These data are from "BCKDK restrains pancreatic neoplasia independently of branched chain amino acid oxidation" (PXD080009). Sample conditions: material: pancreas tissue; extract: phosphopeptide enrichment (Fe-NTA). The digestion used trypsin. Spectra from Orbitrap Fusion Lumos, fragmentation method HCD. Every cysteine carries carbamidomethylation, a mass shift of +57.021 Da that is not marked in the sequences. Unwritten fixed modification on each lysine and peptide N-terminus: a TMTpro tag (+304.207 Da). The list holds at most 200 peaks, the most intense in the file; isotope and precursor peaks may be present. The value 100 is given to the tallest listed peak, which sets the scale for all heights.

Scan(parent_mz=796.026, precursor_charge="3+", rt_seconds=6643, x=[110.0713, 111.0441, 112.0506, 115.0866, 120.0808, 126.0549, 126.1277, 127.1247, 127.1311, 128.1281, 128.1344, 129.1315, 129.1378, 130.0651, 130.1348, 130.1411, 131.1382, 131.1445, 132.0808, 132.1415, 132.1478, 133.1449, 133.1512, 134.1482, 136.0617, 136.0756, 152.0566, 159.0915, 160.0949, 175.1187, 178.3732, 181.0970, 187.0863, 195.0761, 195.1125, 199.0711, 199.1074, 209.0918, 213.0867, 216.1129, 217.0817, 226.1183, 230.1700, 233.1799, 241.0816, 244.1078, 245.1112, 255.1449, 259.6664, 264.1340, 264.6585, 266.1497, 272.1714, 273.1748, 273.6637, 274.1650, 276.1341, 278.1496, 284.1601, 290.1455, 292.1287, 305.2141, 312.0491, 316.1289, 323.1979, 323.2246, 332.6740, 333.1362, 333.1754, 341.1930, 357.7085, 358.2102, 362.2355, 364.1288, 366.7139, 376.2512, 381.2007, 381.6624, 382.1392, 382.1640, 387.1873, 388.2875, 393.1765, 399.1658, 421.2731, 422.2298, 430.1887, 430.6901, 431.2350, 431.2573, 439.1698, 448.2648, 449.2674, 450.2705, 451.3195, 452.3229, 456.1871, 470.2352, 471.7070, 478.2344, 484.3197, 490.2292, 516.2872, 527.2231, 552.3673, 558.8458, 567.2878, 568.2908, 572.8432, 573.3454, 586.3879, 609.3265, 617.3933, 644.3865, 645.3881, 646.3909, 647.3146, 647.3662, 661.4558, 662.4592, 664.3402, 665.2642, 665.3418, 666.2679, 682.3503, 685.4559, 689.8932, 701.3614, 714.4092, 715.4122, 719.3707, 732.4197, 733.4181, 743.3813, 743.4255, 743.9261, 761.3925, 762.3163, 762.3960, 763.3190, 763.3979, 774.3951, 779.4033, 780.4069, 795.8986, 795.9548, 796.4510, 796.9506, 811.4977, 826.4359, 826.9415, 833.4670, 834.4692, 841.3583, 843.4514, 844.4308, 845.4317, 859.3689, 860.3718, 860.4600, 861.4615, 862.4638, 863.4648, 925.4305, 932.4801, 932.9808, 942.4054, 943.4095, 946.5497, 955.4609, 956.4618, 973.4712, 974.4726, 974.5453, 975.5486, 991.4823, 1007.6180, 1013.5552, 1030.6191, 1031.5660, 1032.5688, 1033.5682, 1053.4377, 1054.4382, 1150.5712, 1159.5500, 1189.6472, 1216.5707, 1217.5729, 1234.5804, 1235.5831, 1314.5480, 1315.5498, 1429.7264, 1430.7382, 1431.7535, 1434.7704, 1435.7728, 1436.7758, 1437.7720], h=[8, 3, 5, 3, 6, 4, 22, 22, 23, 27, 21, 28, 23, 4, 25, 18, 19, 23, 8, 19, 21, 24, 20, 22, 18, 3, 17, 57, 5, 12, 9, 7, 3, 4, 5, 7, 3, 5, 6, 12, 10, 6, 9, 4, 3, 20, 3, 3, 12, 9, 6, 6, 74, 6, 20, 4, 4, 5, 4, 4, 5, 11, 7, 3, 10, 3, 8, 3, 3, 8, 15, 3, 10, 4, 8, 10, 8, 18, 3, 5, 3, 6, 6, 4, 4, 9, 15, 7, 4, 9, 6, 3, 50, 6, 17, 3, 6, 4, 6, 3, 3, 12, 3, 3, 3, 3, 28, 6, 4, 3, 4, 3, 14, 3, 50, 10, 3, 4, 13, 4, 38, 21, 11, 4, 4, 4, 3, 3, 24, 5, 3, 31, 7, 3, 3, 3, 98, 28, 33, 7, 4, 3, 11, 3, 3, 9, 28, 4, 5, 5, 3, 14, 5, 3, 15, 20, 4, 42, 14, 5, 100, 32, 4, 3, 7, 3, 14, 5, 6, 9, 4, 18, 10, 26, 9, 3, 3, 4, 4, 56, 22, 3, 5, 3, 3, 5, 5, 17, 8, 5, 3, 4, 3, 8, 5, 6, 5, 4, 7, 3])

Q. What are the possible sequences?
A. GSPVSEIGWET(ph)PPPES(ph)PR (99%)

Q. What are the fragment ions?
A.
| m/z | ion |
|---|---|
| 126.13 | tag reporter |
| 127.12 | tag reporter |
| 127.13 | tag reporter |
| 128.13 | tag reporter |
| 128.13 | tag reporter |
| 129.13 | tag reporter |
| 129.14 | tag reporter |
| 130.13 | tag reporter |
| 130.14 | tag reporter |
| 131.14 | tag reporter |
| 131.14 | tag reporter |
| 132.14 | tag reporter |
| 132.15 | tag reporter |
| 133.14 | tag reporter |
| 133.15 | tag reporter |
| 134.15 | tag reporter |
| 159.09 | Imm-W |
| 160.09 | Imm-W isotope |
| 175.12 | y1 |
| 195.11 | PP internal |
| 199.07 | SE-H2O internal |
| 216.11 | GW-CO internal |
| 217.08 | SE internal |
| 244.11 | GW internal |
| 245.11 | GW internal isotope |
| 255.14 | y2-NH3 |
| 266.15 | SPV-H2O internal |
| 272.17 | y2 |
| 273.17 | y2 isotope |
| 284.16 | SPV internal |
| 305.21 | whole tag |
| 316.13 | WE internal |
| 332.67 | y6-H3PO4 2+ |
| 333.14 | y5 2+ |
| 333.18 | y6-H3PO4 2+ isotope |
| 341.19 | y3-H3PO4 |
| 362.24 | b1 |
| 381.20 | y7-H3PO4 2+ |
| 381.66 | y6 2+ |
| 382.16 | y6 2+ isotope |
| 387.19 | SEIG internal |
| 421.27 | a2 |
| 430.19 | y7 2+ |
| 430.69 | y7 2+ isotope |
| 431.26 | b2-H2O |
| 439.17 | y3 |
| 449.27 | b2 |
| 450.27 | b2 isotope |
| 470.24 | y4-H3PO4 |
| 471.71 | y8-H3PO4 2+ |
| 567.29 | y5-H3PO4 |
| 568.29 | y5-H3PO4 isotope |
| 617.39 | a4 |
| 645.39 | b4 |
| 646.39 | b4 isotope |
| 664.34 | y6-H3PO4 |
| 665.26 | y5 |
| 665.34 | y6-H3PO4 isotope |
| 666.27 | y5 isotope |
| 714.41 | b5-H2O |
| 715.41 | b5-H2O isotope |
| 732.42 | b5 |
| 733.42 | b5 isotope |
| 761.39 | y7-H3PO4 |
| 762.32 | y6 |
| 762.40 | y7-H3PO4 isotope |
| 763.32 | y6 isotope |
| 763.40 | y7-H3PO4 2nd isotope |
| 833.47 | a6 |
| 834.47 | a6 isotope |
| 841.36 | y7-H2O |
| 843.45 | b6-H2O |
| 859.37 | y7 |
| 860.37 | y7 isotope |
| 861.46 | b6 |
| 862.46 | b6 isotope |
| 863.46 | b6 2nd isotope |
| 942.41 | y8-H3PO4 |
| 943.41 | y8-H3PO4 isotope |
| 946.55 | a7 |
| 974.55 | b7 |
| 975.55 | b7 isotope |
| 1013.56 | b8-H2O |
| 1031.57 | b8 |
| 1032.57 | b8 isotope |
| 1033.57 | b8 2nd isotope |
| 1314.55 | y11-H3PO4 |
| 1315.55 | y11-H3PO4 isotope |
| 1429.73 | b11-H3PO4 |
| 1430.74 | b11-H3PO4 isotope |
| 1431.75 | b11-H3PO4 2nd isotope |

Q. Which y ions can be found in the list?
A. y1, y2, y3, y5, y6 and y7.

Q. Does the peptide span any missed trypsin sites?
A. Zero missed sites.

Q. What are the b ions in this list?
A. b1, b2, b4, b5, b6, b7 and b8.